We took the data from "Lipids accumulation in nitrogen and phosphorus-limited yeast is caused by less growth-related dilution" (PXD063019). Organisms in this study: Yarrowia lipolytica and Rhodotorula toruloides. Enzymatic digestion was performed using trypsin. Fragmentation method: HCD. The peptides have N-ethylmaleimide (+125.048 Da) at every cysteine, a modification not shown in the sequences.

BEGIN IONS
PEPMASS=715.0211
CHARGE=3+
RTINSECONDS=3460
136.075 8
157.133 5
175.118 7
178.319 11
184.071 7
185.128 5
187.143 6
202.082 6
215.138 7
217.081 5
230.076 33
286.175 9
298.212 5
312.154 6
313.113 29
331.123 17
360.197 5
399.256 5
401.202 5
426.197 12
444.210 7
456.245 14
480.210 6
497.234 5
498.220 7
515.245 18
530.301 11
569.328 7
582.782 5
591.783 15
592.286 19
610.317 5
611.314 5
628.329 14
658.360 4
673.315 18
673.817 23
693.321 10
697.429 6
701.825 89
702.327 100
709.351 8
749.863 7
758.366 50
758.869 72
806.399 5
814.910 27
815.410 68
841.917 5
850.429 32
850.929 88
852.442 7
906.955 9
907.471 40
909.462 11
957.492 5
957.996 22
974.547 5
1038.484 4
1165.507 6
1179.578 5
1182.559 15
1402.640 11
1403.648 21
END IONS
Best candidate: NDTLALIGYGSQ[Deamidated]GHGQGLNAR
Match confidence: 95%
Competing matches: none close
Mass error: -1.8 ppm | Intensity explained: 68% | Precursor neutral mass: 2142.041 Da
Assigned peaks: y14++ isotope (702.327) | y14++ (701.825) | y15++ isotope (758.869) | y15++ (758.366) | b2 (230.076) | y17++ (850.429) | b3-H2O (313.113) | y16++ (814.910) | y13++ isotope (673.817) | y12++ isotope (592.286) | b5 (515.245) | y13++ (673.315) | b3 (331.123) | y12++ (591.783) | y12 (1182.559) | b6 (628.329) | b4-H2O (426.197) | y5 (530.301) | y9 (909.462) | y14 (1402.640) | internal-TLA (286.175) | imm. Y (136.075) | precursor-NH3+++ (709.351) | b5-NH3 (498.220) | y8 (852.442) | y1 (175.118) | b4 (444.210) | internal-TL (215.138) | internal-TL-CO (187.143) | a2 (202.082) | y16-NH3++ (806.399) | internal-LA-CO (157.133) | y19++ (957.492) | internal-LA (185.128) | y17-NH3++ (841.917) | internal-TLAL (399.256) | y3 (360.197) | internal-DTLA (401.202) | b5-H2O (497.234) | y12-H2O++ (582.782) | internal-LAL (298.212) | b6-H2O (610.317) | internal-DT (217.081) | y6 (658.360)